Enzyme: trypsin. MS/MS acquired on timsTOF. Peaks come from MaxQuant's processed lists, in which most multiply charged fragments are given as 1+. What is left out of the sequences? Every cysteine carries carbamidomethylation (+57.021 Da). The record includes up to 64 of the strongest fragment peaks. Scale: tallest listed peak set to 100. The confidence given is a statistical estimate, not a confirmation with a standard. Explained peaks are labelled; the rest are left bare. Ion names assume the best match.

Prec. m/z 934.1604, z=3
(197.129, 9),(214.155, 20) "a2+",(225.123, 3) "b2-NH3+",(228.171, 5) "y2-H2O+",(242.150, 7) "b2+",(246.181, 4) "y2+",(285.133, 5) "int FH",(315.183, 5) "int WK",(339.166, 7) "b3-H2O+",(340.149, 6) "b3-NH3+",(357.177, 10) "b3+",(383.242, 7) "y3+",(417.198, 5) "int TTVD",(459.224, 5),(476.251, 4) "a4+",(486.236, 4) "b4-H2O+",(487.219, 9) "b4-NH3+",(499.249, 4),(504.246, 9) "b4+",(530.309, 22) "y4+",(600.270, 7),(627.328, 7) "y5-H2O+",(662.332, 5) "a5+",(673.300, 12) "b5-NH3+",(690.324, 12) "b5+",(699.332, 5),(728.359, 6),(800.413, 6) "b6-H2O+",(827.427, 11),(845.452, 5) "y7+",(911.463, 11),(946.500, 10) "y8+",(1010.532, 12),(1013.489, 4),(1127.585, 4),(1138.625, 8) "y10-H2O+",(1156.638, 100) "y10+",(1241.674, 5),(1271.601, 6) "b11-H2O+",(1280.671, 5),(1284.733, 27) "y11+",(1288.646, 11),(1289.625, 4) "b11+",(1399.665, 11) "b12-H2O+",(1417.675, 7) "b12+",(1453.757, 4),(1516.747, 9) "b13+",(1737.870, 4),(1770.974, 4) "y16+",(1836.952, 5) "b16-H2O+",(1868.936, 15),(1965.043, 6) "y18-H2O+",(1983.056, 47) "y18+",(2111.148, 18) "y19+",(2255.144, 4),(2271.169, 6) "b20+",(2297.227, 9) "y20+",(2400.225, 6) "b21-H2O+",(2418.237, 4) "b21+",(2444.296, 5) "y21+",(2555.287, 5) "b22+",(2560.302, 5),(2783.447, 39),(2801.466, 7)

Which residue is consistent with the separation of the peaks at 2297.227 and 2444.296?
Measured gap 147.069 versus residue mass 147.068: a match to phenylalanine (F).

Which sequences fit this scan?
QIDFWKPDSATQVKPLTTVDFHVK, 0.99

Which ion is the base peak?
m/z 1156.638: y10+, the last 10 residues (PLTTVDFHVK), charge 1+.

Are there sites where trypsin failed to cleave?
Missed sites: 0.

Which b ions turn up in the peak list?
b2, b3, b4, b5, b11, b12, b13, b20, b21 and b22.

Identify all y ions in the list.
y2, y3, y4, y7, y8, y10, y11, y16, y18, y19, y20 and y21.